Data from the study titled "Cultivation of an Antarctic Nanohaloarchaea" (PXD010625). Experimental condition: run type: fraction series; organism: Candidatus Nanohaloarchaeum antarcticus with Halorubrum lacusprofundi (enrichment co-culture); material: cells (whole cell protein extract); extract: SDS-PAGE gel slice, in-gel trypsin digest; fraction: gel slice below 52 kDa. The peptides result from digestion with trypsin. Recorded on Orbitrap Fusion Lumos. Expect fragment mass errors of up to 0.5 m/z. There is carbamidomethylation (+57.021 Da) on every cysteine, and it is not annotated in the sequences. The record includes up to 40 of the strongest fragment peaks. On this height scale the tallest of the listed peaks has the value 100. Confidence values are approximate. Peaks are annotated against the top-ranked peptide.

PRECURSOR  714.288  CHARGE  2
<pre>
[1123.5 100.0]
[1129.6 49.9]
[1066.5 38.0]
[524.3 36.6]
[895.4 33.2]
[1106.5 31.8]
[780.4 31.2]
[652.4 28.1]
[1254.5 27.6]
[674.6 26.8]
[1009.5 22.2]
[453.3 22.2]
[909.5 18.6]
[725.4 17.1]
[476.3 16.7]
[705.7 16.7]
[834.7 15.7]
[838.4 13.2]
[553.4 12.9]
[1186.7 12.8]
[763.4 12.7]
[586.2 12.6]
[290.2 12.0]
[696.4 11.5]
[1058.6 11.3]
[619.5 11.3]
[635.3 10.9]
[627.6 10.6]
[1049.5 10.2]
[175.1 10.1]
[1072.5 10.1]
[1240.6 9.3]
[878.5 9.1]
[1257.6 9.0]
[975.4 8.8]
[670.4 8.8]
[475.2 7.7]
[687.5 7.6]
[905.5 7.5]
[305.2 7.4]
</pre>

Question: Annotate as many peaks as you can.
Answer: y1 +R at 175.1, y2 +D at 290.2, y3 +Y at 453.3, y4 +A at 524.3, y5 +Q at 652.4, y6 +Q at 780.4, y7 +D at 895.4, y8 +N at 1009.5, y9 +G at 1066.5, y10 +G at 1123.5, y11 +M at 1254.5, b2 +(ac)-MM at 305.2, b9 at 975.4, y5-NH3 at 635.3, y6-NH3 at 763.4, y7-NH3 at 878.5, y9-NH3 at 1049.5, y10-NH3 at 1106.5, y10-H2O^2 at 553.4

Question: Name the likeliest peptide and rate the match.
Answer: (ac)-MMGGNDQQAYDR [almost certain]

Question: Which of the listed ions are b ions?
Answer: b2 and b9.

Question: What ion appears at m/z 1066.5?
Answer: Peak at m/z 1066.5, assigned y9: the last 9 residues (GNDQQAYDR), charge 1+.